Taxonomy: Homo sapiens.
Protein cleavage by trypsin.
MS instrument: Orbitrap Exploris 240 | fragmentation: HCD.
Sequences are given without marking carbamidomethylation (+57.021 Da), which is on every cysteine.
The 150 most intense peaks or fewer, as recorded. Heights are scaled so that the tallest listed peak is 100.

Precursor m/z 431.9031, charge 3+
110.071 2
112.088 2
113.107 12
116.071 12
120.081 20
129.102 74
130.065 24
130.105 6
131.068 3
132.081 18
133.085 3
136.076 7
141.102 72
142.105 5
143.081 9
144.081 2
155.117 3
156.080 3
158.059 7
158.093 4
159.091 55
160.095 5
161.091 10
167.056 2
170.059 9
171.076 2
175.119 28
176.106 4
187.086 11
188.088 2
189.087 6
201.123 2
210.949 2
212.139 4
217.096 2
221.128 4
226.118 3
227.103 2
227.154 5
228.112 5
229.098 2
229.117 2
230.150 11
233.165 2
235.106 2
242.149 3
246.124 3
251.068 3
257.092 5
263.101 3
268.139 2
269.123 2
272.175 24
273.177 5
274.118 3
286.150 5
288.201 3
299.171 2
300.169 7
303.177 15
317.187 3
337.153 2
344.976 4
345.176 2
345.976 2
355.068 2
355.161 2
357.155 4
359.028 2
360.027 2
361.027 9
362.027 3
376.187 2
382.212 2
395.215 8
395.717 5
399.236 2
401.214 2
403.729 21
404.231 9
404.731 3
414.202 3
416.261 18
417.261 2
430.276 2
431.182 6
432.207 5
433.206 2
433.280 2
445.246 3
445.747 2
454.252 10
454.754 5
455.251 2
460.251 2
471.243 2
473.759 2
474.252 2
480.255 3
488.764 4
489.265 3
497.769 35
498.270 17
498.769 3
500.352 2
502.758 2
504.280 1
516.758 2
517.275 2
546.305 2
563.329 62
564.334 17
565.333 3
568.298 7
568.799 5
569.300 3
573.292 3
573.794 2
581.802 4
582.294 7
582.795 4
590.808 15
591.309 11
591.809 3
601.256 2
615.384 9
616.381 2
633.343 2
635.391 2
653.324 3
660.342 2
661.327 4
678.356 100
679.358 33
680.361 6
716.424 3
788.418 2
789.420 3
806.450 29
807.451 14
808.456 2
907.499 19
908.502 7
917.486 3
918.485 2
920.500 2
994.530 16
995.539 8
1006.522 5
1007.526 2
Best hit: IWSTKDFLQR
Posterior probability: 0.99
Mods: none
Molecular formula: C60H92N16O16
Monoisotopic mass: 1292.6877 Da
Precursor error: -0.2 ppm
Share of listed intensity explained: 62%
Cleavages seen: 9 of 9
Residues the ladder does not order: none
Ions assigned:
112.088  imm(R-NH3)
120.081  imm(F)
158.093  y1-NH3
159.091  imm(W)
160.095  imm(W) M+1
161.091  internal-ST-CO
171.076  internal-ST-H2O
175.119  y1
189.087  internal-ST
212.139  internal-TK-H2O
230.150  internal-TK
235.106  internal-DF-CO
242.149  internal-LQ
246.124  internal-WS-CO
263.101  internal-DF
272.175  a2
273.177  a2 M+1
274.118  internal-WS
286.150  y2-NH3
300.169  b2
303.177  y2
345.176  internal-TKD
376.187  internal-DFL
395.215  y6-NH3^2+
395.717  y6-NH3^2+ M+1
399.236  y3-NH3
403.729  y6^2+
404.231  y6^2+ M+1
404.731  y6^2+ M+2
416.261  y3
417.261  y3 M+1
432.207  internal-STKD
445.246  y7-H2O^2+
445.747  y7-H2O^2+ M+1
454.252  y7^2+
454.754  y7^2+ M+1
455.251  y7^2+ M+2
488.764  y8-H2O^2+
489.265  y8-H2O^2+ M+1
497.769  y8^2+
498.270  y8^2+ M+1
498.769  y8^2+ M+2
504.280  internal-KDFL
546.305  y4-NH3
563.329  y4
564.334  y4 M+1
565.333  y4 M+2
581.802  y9-H2O^2+
582.294  y9-NH3^2+
582.795  y9-NH3^2+ M+1
590.808  y9^2+
591.309  y9^2+ M+1
591.809  y9^2+ M+2
660.342  y5-H2O
661.327  y5-NH3
678.356  y5
679.358  y5 M+1
680.361  y5 M+2
789.420  y6-NH3
806.450  y6
807.451  y6 M+1
808.456  y6 M+2
907.499  y7
908.502  y7 M+1
994.530  y8
995.539  y8 M+1